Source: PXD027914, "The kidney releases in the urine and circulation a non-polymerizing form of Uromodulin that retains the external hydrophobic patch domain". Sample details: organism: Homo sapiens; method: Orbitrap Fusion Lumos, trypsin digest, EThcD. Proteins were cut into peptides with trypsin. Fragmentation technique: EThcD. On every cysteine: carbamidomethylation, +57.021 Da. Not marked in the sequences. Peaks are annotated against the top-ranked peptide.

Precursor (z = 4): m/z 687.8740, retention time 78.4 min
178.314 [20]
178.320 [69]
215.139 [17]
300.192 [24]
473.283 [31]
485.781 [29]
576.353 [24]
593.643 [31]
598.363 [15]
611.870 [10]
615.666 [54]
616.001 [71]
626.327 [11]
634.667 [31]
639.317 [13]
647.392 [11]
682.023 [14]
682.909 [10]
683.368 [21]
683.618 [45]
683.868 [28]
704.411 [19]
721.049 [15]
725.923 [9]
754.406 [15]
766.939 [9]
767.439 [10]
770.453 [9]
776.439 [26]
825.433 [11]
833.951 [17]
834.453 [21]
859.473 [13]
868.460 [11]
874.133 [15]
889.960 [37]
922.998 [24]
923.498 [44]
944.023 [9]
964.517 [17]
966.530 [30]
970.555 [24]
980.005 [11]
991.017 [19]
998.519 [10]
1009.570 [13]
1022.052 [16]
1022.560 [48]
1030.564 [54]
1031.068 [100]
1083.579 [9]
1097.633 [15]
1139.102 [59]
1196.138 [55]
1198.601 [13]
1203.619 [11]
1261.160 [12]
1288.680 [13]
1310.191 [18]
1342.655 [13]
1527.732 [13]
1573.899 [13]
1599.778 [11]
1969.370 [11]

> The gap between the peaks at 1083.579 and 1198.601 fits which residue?
Between the peaks lies a gap of 115.022, matching aspartate (D), for which the residue mass is 115.027.

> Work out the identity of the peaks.
473.28 (c4+), 485.78 (y9++), 576.35 (c10++), 593.64 (b17+++), 611.87 (c11++), 647.39 (c12++), 683.37 (precursor-H2O++++), 683.62 (precursor-NH3++++), 683.87 (precursor-NH3++++ 13C), 704.41 (c13++), 721.05 (b21+++), 770.45 (z7+), 776.44 (c15++), 825.43 (b16++), 833.95 (c16++), 834.45 (c16++ 13C), 889.96 (b17++), 970.56 (y9+), 998.52 (z19++), 1083.58 (z10+), 1196.14 (c23++), 1198.60 (z11+), 1203.62 (z23++), 1261.16 (y24++), 1288.68 (z25++), 1310.19 (c25++), 1342.66 (z13+), 1527.73 (z15+), 1599.78 (z16+H+)

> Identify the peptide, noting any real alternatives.
1) RAVEAPLRQIAANSGDEPSVVVNEVK [secure]